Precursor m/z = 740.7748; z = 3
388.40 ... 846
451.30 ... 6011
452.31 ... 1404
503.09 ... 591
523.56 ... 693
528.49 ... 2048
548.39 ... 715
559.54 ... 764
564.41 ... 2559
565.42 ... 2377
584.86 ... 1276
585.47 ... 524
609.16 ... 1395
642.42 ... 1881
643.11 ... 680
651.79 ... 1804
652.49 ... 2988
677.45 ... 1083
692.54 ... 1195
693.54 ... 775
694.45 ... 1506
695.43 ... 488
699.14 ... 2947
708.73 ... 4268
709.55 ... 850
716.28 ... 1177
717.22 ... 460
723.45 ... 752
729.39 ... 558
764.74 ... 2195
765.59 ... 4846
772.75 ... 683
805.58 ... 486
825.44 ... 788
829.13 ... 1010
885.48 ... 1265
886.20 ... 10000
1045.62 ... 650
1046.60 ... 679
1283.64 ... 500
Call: (+304.21)-DQVDIAVQELLQLK(+304.21) - 0.90
Share of listed intensity explained: 37%; Source protein: Bifunctional glutamate/proline--tRNA ligase (EPRS1, P07814); Position in protein: 926-939; Organism: Homo sapiens; Observed mass: 2219.303 Da; Stretches of unproven order: D1-Q2, V3-V7, Q8-E9
Identified fragments: 451.30 -> y1 | 708.73 -> b10^2+ | 564.41 -> y2 | 764.74 -> b11^2+ | 651.79 -> b9^2+ | 452.31 -> y1 isotope | 885.48 -> b13^2+ | 692.54 -> y3 | 829.13 -> b12^2+ | 548.39 -> b2 | 523.56 -> b7^2+ | 643.11 -> b9-H2O^2+ | 1045.62 -> b7 | 805.58 -> y4

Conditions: Sample from Homo sapiens. Sample conditions: strain: HEK293T; material: cultured cells; extract: AHA-labelled newly synthesized proteins, streptavidin enrichment. Enzymatic digestion was performed using trypsin. Which instrument and fragmentation? Orbitrap Fusion Lumos and CID. Expect fragment mass errors of up to 0.5 m/z.